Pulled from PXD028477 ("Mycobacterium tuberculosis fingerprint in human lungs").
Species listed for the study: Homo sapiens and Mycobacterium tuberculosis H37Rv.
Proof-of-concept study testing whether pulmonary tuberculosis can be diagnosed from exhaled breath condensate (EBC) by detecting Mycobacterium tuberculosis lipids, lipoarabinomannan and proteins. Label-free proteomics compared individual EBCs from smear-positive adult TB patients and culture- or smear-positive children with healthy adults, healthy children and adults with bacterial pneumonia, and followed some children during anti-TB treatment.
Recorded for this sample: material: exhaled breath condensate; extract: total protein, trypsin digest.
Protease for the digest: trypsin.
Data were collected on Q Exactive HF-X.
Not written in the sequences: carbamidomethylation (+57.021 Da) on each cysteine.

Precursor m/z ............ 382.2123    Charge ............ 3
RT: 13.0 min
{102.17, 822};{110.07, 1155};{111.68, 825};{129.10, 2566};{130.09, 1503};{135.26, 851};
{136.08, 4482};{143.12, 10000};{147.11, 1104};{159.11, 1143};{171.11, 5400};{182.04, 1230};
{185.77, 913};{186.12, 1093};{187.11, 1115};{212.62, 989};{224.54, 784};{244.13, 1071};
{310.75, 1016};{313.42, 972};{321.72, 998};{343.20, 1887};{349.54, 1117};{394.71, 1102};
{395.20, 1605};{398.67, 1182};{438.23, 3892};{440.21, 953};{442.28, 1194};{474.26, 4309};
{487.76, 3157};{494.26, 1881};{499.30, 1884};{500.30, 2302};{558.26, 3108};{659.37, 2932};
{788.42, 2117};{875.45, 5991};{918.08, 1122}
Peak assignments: y1 +K = 147.11; y4 +PTE = 474.26; y6 +GK = 659.37; y7 +E = 788.42; y7(2+) = 394.71; y8 +S = 875.45; y8(2+) = 438.23; y9(2+) +V = 487.76; b2 +VA = 171.11; y1-H2O = 129.10; y1-NH3 = 130.09; a2 = 143.12; int. VS-CO = 159.11; int. GK = 186.12; int. VS = 187.11
Call: VAVSEGKPTEK, confident
Precursor error: +1.3 ppm; Explained intensity: 58%; Bonds covered: 6 of 10; Protein: Alpha-crystallin (hspX, P9WMK1); Residues: 126-136; Species: Mycobacterium tuberculosis; Precursor neutral mass: 1143.615 Da; Termini: one end was not made by the enzyme